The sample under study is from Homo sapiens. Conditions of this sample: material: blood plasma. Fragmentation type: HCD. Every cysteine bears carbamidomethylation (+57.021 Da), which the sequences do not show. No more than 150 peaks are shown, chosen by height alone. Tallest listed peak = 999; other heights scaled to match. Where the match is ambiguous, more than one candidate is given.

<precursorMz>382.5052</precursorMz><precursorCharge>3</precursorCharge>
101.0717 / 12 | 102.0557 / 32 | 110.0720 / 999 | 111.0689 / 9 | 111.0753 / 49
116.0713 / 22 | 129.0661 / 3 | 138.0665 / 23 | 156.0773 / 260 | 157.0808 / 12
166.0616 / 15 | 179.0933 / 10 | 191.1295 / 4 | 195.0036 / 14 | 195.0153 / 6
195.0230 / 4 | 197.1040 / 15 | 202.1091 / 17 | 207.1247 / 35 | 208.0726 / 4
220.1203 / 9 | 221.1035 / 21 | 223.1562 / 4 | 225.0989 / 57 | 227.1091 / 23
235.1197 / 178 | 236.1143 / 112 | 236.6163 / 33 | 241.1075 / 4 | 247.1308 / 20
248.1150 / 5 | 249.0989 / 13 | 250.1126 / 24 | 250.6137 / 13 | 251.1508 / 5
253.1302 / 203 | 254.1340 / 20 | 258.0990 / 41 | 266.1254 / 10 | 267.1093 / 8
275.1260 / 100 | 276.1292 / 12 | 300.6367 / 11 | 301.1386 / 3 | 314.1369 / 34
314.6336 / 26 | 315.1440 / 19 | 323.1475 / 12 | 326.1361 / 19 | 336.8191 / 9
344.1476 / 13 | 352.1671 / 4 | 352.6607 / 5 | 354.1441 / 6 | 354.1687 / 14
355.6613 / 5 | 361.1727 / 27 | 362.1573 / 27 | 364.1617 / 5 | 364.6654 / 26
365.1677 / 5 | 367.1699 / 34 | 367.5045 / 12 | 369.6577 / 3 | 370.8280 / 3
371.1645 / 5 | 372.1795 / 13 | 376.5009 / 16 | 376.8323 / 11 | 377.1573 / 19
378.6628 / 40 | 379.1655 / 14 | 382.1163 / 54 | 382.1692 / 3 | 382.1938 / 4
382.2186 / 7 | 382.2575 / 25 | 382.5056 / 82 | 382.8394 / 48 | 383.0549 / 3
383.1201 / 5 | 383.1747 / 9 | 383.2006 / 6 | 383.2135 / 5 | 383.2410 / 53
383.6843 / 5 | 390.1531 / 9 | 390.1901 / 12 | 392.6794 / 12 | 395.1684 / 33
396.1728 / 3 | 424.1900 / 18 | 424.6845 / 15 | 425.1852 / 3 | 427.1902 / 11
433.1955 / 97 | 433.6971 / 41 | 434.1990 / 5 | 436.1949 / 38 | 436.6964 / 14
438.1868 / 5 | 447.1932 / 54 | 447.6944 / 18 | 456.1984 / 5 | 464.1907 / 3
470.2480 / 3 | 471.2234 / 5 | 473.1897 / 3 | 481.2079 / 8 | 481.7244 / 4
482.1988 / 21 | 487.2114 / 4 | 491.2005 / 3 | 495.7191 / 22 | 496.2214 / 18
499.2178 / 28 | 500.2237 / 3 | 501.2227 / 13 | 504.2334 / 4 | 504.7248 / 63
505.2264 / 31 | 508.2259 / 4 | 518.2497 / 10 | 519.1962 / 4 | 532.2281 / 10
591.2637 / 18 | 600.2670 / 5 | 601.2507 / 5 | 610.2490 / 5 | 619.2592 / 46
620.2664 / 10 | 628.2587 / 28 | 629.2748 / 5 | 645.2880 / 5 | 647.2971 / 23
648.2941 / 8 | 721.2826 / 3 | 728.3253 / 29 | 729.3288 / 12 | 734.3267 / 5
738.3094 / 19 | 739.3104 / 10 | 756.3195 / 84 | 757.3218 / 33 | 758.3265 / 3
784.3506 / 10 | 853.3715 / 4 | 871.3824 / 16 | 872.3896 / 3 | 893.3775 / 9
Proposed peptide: HHSHEQHPH (0.99)
Monoisotopic mass: 1144.4911 Da
Precursor error: +2.3 ppm
Bond coverage: 8 of 8
Protein match: Histidine-rich glycoprotein (HRG, P04196)
Observed mass: 1144.494 Da
Stretches of unproven order: none
Fragment ions:
| m/z | ion |
|---|---|
| 156.08 | y1 |
| 253.13 | y2 |
| 390.19 | y3 |
| 518.25 | y4 |
| 647.30 | y5 |
| 784.35 | y6 |
| 392.68 | y6++ |
| 871.38 | y7 |
| 436.19 | y7++ |
| 504.72 | y8++ |
| 336.82 | y8+++ |
| 275.13 | b2 |
| 138.07 | b2++ |
| 362.16 | b3 |
| 499.22 | b4 |
| 250.11 | b4++ |
| 628.26 | b5 |
| 314.63 | b5++ |
| 756.32 | b6 |
| 378.66 | b6++ |
| 893.38 | b7 |
| 447.19 | b7++ |
| 495.72 | b8++ |
| 235.12 | y2-H2O |
| 372.18 | y3-H2O |
| 501.22 | y4-NH3 |
| 629.27 | y5-H2O |
| 853.37 | y7-H2O |
| 427.19 | y7-H2O++ |
| 344.15 | b3-H2O |
| 481.21 | b4-H2O |
| 241.11 | b4-H2O++ |
| 610.25 | b5-H2O |
| 738.31 | b6-H2O |
| 369.66 | b6-H2O++ |
| 438.19 | b7-H2O++ |
| 487.21 | b8-NH3++ |
| 247.13 | a2 |
| 471.22 | a4 |
| 600.27 | a5 |
| 728.33 | a6 |
| 376.50 | p-H2O+++ |
| 382.51 | p+++ |
| 197.10 | internal HS-CO |
| 225.10 | internal HS |
| 249.10 | internal HE-H2O |
| 266.13 | internal QH |
| 267.11 | internal HE |
| 354.14 | internal SHE |
| 377.16 | internal HEQ-H2O |
| 395.17 | internal HEQ |
| 482.20 | internal SHEQ |
| 491.20 | internal HSHE |
| 532.23 | internal HEQH |
| 101.07 | imm. Q |
| 102.06 | imm. E |
| 110.07 | imm. H |
| 111.08 | imm. H isotope |
| 157.08 | y1 isotope |
| 250.61 | b4++ isotope |
| 254.13 | y2 isotope |
| 276.13 | b2 isotope |
| 376.83 | p-H2O+++ isotope |
| 379.17 | b6++ isotope |
| 382.84 | p+++ isotope |
| 383.17 | p+++ 2nd isotope |
| 396.17 | internal HEQ isotope |
| 436.70 | y7++ isotope |
| 447.69 | b7++ isotope |
| 496.22 | b8++ isotope |
| 500.22 | b4 isotope |
| 505.23 | y8++ isotope |
| 729.33 | a6 isotope |
| 739.31 | b6-H2O isotope |
| 757.32 | b6 isotope |
| 758.33 | b6 2nd isotope |
| 872.39 | y7 isotope |